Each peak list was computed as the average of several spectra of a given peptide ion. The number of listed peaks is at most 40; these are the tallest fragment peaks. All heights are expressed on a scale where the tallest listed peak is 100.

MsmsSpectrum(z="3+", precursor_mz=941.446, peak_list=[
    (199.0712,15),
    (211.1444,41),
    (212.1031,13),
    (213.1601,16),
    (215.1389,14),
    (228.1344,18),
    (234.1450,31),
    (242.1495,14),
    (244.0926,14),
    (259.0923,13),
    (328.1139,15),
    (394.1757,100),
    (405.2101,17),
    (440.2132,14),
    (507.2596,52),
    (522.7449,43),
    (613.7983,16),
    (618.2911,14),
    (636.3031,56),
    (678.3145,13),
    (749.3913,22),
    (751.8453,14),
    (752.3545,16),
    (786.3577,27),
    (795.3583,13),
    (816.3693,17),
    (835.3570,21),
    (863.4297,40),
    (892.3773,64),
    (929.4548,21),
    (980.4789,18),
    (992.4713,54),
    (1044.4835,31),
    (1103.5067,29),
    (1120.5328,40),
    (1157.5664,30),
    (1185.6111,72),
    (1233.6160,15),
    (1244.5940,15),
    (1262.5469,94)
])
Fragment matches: 394.1757: y3 | 636.3031: y5 | 992.4713: y8 | 507.2596: y4 | 522.7449: b9++ | 211.1444: b2 | 863.4297: y7 | 1120.5328: y9 | 1044.4835: b9 | 234.1450: y2 | 1157.5664: b10 | 1103.5067: y9-NH3 | 786.3577: b14-H2O++ | 749.3913: y6 | 929.4548: b8 | 228.1344: NI internal | 980.4789: b9-CH4SO | 816.3693: b7 | 752.3545: b13++ isotope | 613.7983: b11-H2O++ | 1233.6160: y10 | 1244.5940: b11 | 751.8453: b13++ | 244.0926: EN internal | 618.2911: y5-H2O | 242.1495: LQ internal | 795.3583: b14++ | 678.3145: b12-H2O++ | 259.0923: EE internal
Sequence: PLFSSHM[Oxidation]IDLSEESLQENIEIC[Carbamidomethyl]SK, probability 99%
Mods: oxidation on M7 and carbamidomethylation on C22
Theoretical neutral mass: 2821.3150 Da
Matched intensity: 70%
Bonds covered: 16 of 23
Order taken from the database: P1-L2, F3-M7, S23-K24

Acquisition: Species: Escherichia coli. Fragmentation was carried out by HCD.